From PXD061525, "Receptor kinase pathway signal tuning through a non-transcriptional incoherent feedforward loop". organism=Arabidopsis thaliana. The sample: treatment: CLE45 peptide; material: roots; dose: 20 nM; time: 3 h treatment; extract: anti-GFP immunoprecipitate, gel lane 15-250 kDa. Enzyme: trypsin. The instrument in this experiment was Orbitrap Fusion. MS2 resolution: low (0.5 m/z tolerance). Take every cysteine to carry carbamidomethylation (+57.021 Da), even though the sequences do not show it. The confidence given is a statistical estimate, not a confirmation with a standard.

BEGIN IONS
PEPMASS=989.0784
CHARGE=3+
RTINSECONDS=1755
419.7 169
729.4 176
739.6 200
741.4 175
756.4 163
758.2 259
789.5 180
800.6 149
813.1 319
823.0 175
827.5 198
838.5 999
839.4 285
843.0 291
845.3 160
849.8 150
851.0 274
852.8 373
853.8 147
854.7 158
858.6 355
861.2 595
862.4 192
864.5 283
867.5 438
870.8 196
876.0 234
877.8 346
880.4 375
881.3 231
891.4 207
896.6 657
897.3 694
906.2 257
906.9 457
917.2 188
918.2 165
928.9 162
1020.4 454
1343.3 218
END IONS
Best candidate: M(+15.99)YQGGAGGEAGGPGASGM(+15.99)DEDEAPPASGGAGPK
Match probability: 60%
Runners-up: anything else 40%
Assigned peaks: 419.7 y10^2 | 741.4 y9 | 838.5 y10 | 839.4 y10 M+1 | 845.3 y18^2 | 867.5 b9 | 880.4 y19^2 | 891.4 y11-H2O | 906.9 b20^2